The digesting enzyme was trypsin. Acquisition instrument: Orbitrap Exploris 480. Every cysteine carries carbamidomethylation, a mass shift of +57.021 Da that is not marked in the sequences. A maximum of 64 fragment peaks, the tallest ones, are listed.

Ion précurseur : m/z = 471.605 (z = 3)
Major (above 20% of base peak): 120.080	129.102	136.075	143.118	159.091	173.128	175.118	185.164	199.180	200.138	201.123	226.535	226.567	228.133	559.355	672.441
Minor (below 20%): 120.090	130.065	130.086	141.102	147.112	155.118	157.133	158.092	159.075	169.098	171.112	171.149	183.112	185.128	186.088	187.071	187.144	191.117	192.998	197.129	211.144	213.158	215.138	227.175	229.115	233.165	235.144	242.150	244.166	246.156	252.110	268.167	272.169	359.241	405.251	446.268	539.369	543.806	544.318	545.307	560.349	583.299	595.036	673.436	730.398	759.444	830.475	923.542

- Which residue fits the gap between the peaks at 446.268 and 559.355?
  Here the gap is 113.087, a match for leucine or isoleucine (L/I) with its residue mass of 113.084.

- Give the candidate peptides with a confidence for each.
  NLVYGGHIISLAR
Probability correct: 99%
Could also be: none close

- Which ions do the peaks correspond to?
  {"y1": 175.118, "imm. Y": 136.075, "a2": 200.138, "y6": 672.441, "y5": 559.355, "b2": 228.133, "y10++": 543.806, "y4": 446.268, "y9": 923.542, "internal GGH": 252.110, "y3": 359.241, "y1-NH3": 158.092, "y2": 246.156, "y7++": 405.251}

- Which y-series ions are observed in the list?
  y1, y2, y3, y4, y5, y6, y7, y9 and y10.